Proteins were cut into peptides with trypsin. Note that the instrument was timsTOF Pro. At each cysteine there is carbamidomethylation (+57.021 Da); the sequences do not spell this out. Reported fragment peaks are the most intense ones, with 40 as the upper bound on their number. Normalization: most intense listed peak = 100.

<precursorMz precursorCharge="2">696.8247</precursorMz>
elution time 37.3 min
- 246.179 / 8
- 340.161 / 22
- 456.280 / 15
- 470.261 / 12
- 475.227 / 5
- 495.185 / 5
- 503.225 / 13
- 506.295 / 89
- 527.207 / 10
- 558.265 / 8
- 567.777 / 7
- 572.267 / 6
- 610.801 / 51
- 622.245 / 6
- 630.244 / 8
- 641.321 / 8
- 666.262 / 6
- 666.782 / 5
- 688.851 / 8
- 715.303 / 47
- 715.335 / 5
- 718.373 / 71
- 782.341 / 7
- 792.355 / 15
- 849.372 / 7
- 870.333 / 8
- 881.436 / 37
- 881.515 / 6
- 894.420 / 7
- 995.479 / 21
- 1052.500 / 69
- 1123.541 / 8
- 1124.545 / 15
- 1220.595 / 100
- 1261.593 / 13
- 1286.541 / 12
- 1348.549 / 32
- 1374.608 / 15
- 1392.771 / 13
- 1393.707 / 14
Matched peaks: 1220.595 (y11), 506.295 (y4), 718.373 (y6), 1052.500 (y9), 610.801 (y11++), 881.436 (y7), 340.161 (internal-PAGN), 995.479 (y8), 503.225 (internal-PAGNY), 246.179 (y2), 870.333 (b9-NH3), 1123.541 (y10), 572.267 (internal-PDPYV), 495.185 (b6-NH3)
Hits:
* GDPAGNYPDPYVK - very strong, 99%
Modified residues: none; Chemical formula: C63H89N15O21; Monoisotopic mass: 1391.6357 Da; Mass error: -0.6 ppm; Explained intensity: 63%; Bond coverage: 8 of 12; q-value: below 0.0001; Order not fixed by the main ion series: G1-D2, P8-D9, P10-Y11, V12-K13